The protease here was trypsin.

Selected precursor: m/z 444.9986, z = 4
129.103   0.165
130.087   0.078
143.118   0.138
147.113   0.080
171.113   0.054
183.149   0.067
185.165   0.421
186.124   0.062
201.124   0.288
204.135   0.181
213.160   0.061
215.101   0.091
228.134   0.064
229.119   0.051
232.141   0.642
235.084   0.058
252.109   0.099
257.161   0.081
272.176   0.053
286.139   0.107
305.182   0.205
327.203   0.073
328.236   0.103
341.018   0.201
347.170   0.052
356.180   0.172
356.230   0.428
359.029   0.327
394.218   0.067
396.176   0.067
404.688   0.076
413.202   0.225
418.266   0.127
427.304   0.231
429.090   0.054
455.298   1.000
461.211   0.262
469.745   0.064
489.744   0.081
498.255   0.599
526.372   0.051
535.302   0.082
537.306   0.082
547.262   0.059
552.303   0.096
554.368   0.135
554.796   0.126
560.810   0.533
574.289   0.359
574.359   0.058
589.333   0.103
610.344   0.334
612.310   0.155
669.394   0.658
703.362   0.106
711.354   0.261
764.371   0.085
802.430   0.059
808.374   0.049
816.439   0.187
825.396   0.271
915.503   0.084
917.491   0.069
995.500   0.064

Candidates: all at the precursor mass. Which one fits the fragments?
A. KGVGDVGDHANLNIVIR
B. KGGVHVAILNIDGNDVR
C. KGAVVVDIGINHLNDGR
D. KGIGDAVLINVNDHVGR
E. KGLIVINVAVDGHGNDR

C

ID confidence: 99%
Assigned peaks: 143.118 -> AV-CO internal, 171.113 -> AV internal, 186.124 -> b2, 201.124 -> DI-CO internal, 215.101 -> VD internal, 228.134 -> IN internal, 229.119 -> DI internal, 232.141 -> y2, 252.109 -> NH internal, 257.161 -> b3, 286.139 -> DIG internal, 328.236 -> a4, 347.170 -> y3, 356.180 -> y6++, 356.230 -> b4, 404.688 -> y7-NH3++, 413.202 -> y7++, 427.304 -> a5, 455.298 -> b5, 461.211 -> y4, 469.745 -> y8++, 489.744 -> y9-NH3++, 498.255 -> y9++, 526.372 -> a6, 554.368 -> b6, 554.796 -> y10++, 612.310 -> y11++, 669.394 -> b7, 711.354 -> y6, 808.374 -> y7-NH3, 825.396 -> y7, 995.500 -> y9
Another precursor seems to contribute: LVNRFEGVLTGK (3+, m/z 444.93): 147.113 -> y1, 204.135 -> y2, 213.160 -> b2, 305.182 -> y3, 327.203 -> b3, 418.266 -> y4, 574.359 -> y6, 816.439 -> b7, 915.503 -> b8